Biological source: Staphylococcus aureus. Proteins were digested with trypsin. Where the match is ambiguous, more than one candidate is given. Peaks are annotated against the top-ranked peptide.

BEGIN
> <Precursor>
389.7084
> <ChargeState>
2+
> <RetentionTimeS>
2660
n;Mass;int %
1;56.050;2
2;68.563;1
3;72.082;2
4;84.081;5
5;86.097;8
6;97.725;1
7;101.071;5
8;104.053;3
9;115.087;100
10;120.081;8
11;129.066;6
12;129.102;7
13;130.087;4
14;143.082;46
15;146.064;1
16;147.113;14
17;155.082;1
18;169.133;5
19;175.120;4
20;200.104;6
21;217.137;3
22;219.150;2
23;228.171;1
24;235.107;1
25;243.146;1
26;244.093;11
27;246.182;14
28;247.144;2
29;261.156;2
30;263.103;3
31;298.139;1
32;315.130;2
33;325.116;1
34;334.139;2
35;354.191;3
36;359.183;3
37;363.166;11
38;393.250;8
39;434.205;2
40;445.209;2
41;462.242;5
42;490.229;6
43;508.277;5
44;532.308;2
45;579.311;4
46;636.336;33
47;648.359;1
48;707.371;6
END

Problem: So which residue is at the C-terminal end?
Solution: It is lysine (K).

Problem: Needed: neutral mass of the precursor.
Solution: A neutral mass of 777.402 Da follows from (m/z − 1.00728) × 2.

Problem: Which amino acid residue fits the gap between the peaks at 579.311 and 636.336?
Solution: The spacing comes out at 57.025. That corresponds to glycine (G), residue mass 57.021.

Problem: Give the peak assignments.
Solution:
imm(V)	72.082
imm(K-NH3)	84.081
AG-CO internal	101.071
a2	115.087
imm(F)	120.081
AG internal	129.066
y1-H2O	129.102
y1-NH3	130.087
b2	143.082
y1	147.113
b3	200.104
FV-CO internal	219.150
y2-H2O	228.171
DF-CO internal	235.107
GAD internal	244.093
y2	246.182
FV internal	247.144
DF internal	263.103
AGAD internal	315.130
ADF internal	334.139
y7^2+	354.191
y3	393.250
y4	508.277
y5	579.311
y6	636.336
y7	707.371

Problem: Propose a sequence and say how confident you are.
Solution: AAGADFVK, 99%

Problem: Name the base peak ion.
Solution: The signal at m/z 115.087 is annotated a2: the first 2 residues (AA), charge 1+, minus CO.

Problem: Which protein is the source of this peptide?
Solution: Deoxyribose-phosphate aldolase 1 (deoC1, P61108), residues 144 to 151.